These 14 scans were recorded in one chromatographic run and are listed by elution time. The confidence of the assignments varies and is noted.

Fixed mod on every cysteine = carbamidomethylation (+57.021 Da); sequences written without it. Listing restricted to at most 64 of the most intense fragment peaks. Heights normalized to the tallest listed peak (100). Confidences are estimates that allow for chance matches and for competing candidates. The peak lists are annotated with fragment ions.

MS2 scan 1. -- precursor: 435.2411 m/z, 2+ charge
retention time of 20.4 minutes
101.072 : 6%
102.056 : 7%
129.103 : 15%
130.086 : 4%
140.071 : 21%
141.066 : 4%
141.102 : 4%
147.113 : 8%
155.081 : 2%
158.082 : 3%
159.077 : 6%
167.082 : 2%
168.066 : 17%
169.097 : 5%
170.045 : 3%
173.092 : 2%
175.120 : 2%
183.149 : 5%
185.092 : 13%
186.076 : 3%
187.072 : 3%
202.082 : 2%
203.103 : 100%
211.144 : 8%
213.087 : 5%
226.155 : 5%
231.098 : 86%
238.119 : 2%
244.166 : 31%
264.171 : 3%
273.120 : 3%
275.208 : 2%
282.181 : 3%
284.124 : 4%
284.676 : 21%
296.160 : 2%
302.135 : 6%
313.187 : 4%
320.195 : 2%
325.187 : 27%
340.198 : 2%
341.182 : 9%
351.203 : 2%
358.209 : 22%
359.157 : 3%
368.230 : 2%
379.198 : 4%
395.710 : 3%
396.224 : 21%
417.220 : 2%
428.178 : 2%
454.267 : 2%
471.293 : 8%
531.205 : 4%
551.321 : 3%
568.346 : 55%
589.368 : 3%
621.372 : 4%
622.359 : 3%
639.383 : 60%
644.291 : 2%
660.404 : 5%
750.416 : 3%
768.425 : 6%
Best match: no peptide assigned

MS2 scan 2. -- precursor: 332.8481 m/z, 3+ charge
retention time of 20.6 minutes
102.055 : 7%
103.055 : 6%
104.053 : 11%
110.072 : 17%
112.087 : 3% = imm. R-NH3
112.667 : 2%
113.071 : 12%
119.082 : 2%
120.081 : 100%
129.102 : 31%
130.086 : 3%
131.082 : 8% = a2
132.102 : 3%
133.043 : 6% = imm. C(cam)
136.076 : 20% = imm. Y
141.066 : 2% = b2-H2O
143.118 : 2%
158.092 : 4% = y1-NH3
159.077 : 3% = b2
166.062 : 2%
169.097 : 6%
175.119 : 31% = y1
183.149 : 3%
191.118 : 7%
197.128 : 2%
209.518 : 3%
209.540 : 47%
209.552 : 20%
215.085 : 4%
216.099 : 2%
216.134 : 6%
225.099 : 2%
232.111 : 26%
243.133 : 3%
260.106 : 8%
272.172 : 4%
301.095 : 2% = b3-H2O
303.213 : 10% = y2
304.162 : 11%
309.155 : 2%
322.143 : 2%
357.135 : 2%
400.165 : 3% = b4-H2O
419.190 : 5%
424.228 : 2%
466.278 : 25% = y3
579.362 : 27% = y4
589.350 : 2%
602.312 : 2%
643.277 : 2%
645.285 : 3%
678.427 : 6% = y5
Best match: GTCVIYKR, fairly high
Bonds covered: 6 of 7; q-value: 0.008

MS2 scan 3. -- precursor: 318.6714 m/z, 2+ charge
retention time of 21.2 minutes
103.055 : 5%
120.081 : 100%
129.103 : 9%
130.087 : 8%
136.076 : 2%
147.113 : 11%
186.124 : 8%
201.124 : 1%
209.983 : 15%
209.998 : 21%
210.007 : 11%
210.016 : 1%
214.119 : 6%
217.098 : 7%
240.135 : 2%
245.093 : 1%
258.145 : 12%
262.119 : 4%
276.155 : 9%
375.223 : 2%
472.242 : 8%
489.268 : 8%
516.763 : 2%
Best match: no peptide assigned

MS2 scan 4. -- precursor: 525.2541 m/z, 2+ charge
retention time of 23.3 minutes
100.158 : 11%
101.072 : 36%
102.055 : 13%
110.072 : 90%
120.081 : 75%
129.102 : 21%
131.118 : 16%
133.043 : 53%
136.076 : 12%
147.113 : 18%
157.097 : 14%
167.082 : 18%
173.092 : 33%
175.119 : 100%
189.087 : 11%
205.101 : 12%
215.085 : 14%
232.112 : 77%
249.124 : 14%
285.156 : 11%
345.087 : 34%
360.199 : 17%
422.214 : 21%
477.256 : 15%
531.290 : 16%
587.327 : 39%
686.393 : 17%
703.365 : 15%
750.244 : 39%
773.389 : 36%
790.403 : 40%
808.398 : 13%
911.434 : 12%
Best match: unassigned

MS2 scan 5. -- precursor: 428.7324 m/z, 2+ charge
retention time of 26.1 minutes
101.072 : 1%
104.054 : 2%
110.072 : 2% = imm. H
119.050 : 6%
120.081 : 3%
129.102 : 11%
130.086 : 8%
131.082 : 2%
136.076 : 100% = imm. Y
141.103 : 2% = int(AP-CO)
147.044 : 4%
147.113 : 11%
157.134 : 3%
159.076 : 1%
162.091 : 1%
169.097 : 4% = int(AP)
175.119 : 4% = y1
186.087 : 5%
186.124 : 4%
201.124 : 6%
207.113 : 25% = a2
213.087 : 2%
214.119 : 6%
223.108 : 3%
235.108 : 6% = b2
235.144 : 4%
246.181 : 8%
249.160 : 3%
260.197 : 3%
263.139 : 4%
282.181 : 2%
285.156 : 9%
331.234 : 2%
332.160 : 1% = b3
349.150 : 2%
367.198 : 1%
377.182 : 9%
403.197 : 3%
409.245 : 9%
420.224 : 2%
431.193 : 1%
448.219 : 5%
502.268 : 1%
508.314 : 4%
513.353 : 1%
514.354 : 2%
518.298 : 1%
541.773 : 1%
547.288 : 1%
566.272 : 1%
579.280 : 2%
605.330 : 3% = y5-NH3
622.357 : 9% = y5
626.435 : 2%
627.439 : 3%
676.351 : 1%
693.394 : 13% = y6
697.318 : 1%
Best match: YAPGHRR, very low

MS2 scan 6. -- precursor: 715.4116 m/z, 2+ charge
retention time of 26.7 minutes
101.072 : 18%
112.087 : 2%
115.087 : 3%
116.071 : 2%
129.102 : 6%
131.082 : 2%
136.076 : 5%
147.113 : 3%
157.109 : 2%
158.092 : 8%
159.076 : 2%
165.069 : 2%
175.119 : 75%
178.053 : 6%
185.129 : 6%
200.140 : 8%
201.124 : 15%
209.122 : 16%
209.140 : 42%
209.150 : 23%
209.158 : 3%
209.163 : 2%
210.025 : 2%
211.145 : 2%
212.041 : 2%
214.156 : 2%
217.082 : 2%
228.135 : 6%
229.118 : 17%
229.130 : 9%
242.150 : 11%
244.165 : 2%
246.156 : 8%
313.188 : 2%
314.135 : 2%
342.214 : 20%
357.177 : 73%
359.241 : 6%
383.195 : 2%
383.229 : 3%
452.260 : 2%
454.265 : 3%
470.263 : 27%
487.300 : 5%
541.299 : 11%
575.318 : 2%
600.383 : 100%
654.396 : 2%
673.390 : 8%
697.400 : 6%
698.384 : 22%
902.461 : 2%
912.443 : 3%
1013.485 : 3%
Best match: no reliable match

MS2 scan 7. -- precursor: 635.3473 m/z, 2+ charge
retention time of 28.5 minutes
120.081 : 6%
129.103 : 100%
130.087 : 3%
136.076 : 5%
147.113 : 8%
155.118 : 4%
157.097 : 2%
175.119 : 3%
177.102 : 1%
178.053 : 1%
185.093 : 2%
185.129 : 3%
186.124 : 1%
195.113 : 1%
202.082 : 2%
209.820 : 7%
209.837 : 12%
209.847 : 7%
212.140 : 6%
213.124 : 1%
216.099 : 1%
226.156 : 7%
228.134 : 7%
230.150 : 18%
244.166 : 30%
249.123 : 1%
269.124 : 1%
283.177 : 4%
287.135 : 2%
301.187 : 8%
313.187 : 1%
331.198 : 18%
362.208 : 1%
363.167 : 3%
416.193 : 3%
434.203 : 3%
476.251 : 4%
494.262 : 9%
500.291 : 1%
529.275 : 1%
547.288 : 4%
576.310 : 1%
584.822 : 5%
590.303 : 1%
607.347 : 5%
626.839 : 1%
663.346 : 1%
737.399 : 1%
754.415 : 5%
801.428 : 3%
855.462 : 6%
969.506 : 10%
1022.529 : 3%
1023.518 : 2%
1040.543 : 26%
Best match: not identified

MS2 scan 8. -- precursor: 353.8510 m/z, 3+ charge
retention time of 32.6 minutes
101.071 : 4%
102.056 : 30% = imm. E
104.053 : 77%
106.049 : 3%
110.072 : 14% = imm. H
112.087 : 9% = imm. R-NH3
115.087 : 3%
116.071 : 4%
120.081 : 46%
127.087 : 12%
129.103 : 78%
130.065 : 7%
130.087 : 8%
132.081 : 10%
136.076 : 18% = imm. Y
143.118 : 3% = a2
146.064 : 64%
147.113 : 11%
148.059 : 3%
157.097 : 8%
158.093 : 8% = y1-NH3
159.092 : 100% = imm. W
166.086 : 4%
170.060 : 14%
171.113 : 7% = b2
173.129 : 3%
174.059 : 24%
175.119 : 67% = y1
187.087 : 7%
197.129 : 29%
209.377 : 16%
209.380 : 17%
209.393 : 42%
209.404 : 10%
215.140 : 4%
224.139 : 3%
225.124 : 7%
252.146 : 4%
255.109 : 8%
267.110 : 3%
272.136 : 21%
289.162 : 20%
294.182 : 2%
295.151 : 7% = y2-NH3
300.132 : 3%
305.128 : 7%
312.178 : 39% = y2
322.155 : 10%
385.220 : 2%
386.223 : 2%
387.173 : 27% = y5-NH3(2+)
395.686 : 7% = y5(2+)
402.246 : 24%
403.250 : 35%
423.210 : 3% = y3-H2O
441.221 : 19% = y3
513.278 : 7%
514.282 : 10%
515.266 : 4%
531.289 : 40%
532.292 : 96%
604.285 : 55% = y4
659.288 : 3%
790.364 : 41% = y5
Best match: LGVWYEHR, high
Bonds covered: 6 of 7; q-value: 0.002

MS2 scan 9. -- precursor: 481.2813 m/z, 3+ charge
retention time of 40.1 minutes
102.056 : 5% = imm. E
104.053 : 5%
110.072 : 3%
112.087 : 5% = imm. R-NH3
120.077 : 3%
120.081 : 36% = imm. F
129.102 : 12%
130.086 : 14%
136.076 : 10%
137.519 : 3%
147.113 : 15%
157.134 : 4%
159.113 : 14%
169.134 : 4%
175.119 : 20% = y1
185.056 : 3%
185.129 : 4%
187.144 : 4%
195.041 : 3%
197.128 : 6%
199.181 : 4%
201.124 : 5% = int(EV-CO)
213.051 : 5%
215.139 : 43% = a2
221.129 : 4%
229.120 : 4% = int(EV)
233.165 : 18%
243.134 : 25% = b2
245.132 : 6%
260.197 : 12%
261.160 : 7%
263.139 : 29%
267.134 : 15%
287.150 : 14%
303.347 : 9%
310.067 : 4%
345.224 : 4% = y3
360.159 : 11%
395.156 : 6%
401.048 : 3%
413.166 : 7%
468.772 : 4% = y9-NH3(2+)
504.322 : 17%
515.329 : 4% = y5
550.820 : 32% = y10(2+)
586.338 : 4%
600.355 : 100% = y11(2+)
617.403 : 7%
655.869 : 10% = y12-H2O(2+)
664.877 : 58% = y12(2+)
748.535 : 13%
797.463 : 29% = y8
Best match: LEVFRPGQGIGIR, fairly high
Bonds covered: 7 of 12; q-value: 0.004

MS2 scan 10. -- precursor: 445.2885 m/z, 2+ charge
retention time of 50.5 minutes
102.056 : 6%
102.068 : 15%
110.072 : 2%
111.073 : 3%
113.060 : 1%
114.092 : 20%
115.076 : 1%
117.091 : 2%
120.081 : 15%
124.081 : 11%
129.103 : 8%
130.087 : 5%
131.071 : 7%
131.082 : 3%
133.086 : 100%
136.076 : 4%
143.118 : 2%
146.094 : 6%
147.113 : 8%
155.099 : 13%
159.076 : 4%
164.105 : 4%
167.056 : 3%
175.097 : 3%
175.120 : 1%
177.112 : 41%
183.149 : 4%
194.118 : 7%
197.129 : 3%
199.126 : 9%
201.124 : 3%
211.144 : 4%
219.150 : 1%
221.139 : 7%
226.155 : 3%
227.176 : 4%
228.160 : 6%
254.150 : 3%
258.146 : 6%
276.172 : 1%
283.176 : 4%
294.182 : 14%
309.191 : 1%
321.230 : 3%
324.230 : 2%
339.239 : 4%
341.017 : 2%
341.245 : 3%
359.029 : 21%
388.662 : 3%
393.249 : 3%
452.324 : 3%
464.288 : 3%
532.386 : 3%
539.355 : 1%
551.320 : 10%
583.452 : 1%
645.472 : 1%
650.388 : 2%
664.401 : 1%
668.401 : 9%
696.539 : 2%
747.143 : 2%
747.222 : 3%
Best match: unidentified

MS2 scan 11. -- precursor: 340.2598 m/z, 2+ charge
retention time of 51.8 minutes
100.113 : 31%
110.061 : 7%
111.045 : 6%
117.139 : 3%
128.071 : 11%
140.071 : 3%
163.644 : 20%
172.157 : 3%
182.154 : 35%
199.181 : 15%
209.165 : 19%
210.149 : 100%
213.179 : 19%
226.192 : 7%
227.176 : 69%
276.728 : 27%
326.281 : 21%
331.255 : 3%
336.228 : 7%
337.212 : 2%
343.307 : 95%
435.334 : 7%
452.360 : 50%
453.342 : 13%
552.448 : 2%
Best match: no confident match

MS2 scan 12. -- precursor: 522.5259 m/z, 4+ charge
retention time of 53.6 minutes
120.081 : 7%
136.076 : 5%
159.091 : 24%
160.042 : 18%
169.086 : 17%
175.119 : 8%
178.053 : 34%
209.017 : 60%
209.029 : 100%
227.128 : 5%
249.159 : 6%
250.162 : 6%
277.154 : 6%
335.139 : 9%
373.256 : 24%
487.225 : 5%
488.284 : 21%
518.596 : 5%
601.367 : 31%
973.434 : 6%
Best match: no confident match

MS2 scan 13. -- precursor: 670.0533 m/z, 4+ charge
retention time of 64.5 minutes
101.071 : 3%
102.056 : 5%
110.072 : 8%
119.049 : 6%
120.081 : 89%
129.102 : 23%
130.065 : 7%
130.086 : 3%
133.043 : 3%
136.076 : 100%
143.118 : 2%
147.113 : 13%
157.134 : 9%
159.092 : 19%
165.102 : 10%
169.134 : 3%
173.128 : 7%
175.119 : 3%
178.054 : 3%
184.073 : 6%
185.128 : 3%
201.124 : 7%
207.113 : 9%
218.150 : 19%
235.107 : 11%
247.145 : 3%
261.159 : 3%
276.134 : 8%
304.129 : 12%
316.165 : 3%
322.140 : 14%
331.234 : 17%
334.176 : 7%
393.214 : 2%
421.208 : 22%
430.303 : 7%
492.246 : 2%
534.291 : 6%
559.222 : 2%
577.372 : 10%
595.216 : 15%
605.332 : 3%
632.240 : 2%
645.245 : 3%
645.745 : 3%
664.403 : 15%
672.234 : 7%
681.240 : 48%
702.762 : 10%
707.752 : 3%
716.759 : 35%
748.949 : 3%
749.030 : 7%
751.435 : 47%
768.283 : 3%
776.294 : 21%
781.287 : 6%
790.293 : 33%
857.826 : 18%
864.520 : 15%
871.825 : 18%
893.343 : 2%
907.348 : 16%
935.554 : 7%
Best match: not identified

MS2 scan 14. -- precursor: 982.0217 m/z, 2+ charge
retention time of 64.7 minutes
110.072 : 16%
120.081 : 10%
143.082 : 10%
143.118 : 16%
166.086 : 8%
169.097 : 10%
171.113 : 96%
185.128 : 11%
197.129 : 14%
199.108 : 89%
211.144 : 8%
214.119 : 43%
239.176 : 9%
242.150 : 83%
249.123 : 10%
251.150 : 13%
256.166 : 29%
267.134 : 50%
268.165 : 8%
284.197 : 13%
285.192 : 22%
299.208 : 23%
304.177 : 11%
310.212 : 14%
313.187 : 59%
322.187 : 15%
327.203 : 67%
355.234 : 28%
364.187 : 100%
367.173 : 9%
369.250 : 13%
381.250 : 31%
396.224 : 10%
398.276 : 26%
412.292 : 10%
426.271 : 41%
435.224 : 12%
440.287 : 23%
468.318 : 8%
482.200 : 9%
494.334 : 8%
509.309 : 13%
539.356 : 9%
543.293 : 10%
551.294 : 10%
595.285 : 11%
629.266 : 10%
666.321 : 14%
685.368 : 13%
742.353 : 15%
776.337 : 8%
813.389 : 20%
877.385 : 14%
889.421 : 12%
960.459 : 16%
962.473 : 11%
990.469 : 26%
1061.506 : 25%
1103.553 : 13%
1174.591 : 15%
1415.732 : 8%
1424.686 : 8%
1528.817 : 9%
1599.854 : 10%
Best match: no peptide assigned

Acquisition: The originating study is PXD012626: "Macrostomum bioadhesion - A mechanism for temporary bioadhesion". The biological material was derived from Macrostomum lignano. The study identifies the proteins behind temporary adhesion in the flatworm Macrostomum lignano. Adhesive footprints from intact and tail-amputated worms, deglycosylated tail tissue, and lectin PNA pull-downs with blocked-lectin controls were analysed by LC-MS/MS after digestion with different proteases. The proteins had been digested by trypsin. Mass spectrometer: Q Exactive. Fragmentation method: HCD.